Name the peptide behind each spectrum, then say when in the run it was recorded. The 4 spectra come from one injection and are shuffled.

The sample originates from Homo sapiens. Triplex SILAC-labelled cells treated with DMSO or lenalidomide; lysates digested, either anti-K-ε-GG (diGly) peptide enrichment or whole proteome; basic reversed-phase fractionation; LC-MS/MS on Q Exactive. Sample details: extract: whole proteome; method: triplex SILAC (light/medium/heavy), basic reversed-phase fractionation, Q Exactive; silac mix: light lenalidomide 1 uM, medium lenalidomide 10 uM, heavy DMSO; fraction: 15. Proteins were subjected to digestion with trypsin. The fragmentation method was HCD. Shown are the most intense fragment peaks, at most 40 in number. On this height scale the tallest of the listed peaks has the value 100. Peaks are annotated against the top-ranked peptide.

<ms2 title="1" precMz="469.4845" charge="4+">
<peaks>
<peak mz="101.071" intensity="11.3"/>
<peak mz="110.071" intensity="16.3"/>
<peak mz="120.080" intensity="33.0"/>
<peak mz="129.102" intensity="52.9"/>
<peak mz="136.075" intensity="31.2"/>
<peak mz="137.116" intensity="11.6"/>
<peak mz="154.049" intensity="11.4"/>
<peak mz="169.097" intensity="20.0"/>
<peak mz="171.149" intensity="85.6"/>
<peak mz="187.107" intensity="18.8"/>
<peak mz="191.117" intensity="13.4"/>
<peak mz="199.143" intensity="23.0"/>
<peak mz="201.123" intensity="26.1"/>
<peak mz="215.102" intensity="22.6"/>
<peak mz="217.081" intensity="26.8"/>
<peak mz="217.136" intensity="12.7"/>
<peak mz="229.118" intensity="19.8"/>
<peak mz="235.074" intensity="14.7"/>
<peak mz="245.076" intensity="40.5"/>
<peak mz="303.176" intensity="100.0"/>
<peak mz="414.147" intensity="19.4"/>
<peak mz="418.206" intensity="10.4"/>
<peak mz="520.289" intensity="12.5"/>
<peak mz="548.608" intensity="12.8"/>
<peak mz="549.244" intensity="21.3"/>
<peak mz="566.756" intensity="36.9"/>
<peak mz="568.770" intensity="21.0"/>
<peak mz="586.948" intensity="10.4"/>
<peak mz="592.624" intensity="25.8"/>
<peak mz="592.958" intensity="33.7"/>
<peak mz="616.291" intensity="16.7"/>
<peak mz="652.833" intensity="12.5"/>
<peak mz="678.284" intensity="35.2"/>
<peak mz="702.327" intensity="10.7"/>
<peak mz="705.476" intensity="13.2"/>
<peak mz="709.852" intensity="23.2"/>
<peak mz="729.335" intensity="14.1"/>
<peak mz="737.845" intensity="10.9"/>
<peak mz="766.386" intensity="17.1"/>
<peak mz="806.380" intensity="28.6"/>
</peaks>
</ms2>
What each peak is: 101.071 (Q immonium); 187.107 (a2); 215.102 (b2); 303.176 (y2); 418.206 (y3); 549.244 (y4); 592.624 (y14^3); 592.958 (y14^3 iso1); 652.833 (y10^2); 678.284 (y5); 709.852 (y11^2); 806.380 (y6)
Proposed peptides:
  VDELNKEIQKEMDQR | confident, 99%
Eluted at 45.9 min

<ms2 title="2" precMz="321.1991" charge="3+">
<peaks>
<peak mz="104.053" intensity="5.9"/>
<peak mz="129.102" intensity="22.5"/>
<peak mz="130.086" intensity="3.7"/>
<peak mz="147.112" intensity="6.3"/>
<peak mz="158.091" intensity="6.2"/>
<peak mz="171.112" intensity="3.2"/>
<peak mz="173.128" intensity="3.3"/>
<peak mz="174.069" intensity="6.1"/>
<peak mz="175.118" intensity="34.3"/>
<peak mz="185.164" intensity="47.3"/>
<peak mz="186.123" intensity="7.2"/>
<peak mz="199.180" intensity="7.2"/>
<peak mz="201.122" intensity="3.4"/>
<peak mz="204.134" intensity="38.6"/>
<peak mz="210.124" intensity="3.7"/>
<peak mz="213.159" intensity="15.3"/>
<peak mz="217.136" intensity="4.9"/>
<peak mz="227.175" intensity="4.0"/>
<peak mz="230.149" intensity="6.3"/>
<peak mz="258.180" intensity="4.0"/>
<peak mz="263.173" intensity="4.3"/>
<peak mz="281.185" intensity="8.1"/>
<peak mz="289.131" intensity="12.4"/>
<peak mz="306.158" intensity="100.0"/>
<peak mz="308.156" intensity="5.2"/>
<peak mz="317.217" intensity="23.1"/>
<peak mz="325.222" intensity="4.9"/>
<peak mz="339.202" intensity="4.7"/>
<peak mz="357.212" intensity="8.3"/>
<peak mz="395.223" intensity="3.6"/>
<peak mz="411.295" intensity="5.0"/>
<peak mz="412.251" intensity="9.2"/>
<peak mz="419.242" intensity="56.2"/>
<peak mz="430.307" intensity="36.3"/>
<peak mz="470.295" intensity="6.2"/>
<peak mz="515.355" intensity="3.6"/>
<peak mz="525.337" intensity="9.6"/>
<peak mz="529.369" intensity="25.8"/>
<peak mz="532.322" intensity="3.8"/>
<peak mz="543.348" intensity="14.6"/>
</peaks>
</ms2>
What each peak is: 104.053 (M immonium); 158.091 (y1-NH3); 173.128 (int(LS-CO)); 175.118 (y1); 199.180 (int(LI-CO)); 201.122 (int(LS)); 210.124 (y3^2); 227.175 (int(LI)); 230.149 (b2); 263.173 (b5-H2O^2); 289.131 (y2-NH3); 306.158 (y2); 325.222 (b3-H2O); 412.251 (b4-H2O); 419.242 (y3); 515.355 (a5); 525.337 (b5-H2O); 532.322 (y4); 543.348 (b5)
Proposed peptides:
  TKLSLIMR | confident, 99%
Eluted at 42.6 min

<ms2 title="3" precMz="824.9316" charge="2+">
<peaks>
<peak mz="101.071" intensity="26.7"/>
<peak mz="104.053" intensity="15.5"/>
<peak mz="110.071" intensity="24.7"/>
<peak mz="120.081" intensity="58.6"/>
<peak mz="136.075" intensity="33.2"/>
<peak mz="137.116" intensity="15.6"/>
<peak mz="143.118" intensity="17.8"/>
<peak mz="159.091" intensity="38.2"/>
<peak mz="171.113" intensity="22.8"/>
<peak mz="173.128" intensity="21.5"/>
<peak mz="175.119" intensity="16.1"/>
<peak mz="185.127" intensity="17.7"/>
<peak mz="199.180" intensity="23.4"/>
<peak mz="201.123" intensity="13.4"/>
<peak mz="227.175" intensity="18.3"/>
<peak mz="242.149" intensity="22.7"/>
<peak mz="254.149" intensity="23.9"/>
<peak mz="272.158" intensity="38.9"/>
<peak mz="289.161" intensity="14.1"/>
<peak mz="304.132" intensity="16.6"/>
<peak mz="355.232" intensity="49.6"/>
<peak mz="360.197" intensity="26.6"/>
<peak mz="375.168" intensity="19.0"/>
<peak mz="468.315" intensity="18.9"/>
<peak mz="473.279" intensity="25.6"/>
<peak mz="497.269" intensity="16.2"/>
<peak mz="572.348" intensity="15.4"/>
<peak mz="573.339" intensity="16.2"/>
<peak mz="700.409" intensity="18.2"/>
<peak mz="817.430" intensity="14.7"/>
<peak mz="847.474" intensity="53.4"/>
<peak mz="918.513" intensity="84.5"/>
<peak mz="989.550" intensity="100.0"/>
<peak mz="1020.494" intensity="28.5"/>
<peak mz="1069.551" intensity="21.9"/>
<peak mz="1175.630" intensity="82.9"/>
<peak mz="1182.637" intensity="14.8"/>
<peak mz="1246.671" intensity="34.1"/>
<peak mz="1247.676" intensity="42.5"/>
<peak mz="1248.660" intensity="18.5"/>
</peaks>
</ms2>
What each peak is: 101.071 (Q immonium); 104.053 (M immonium); 120.081 (F immonium); 143.118 (a2); 159.091 (W immonium); 171.113 (b2); 175.119 (y1); 185.127 (int(LA)); 254.149 (b3-H2O); 272.158 (b3); 289.161 (y2); 304.132 (int(ATM)); 360.197 (y3); 375.168 (int(ATMA)); 473.279 (y4); 572.348 (y5); 700.409 (y6); 847.474 (y7); 918.513 (y8); 989.550 (y9); 1175.630 (y10); 1246.671 (y11); 1247.676 (y11 iso1)
Proposed peptides:
  VATMAWAAFQVLANR | confident, 99%
Eluted at 93.4 min

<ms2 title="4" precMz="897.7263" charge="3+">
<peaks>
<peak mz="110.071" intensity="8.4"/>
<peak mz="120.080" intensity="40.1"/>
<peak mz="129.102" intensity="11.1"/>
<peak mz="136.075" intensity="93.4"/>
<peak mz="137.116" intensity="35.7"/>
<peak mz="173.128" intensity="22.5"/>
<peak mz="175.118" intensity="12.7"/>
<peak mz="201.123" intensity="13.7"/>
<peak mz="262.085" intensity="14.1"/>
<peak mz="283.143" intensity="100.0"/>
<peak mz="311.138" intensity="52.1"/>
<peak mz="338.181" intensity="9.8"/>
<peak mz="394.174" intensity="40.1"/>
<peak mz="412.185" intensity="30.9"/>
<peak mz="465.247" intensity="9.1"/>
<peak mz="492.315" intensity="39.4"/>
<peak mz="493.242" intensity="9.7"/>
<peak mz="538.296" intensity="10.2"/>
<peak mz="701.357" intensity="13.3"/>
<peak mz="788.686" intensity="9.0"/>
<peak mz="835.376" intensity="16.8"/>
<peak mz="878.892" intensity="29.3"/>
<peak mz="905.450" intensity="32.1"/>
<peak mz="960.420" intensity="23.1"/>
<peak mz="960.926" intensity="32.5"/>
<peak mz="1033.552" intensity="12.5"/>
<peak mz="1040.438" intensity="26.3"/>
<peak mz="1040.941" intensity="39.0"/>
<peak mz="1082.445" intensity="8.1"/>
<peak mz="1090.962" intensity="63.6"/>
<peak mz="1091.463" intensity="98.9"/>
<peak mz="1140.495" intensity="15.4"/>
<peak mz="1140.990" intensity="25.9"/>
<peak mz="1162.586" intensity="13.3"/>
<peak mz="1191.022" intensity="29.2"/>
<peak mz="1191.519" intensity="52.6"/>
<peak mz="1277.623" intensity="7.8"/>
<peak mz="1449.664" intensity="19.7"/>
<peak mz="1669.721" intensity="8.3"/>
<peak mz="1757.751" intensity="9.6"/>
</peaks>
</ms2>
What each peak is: 120.080 (F immonium); 136.075 (Y immonium); 173.128 (int(TV-CO)); 175.118 (y1); 201.123 (int(TV)); 262.085 (int(TC(cam))); 283.143 (a2); 311.138 (b2); 338.181 (y2); 394.174 (b3-H2O); 412.185 (b3); 493.242 (b4-H2O); 538.296 (y4); 701.357 (y5); 835.376 (y14^2); 878.892 (y15^2); 905.450 (y7); 960.420 (y16^2); 960.926 (y16^2 iso1); 1033.552 (y8); 1040.438 (y17^2); 1040.941 (y17^2 iso1); 1082.445 (y18-NH3^2); 1090.962 (y18^2); 1091.463 (y18^2 iso1); 1140.495 (y19^2); 1140.990 (y19^2 iso1); 1162.586 (y9); 1191.022 (y20^2); 1191.519 (y20^2 iso1); 1277.623 (y10); 1449.664 (y12)
Proposed peptides:
  YFTVTC(cam)YSGYGDDEKGFYTVYR | confident, 99%
Eluted at 69.3 min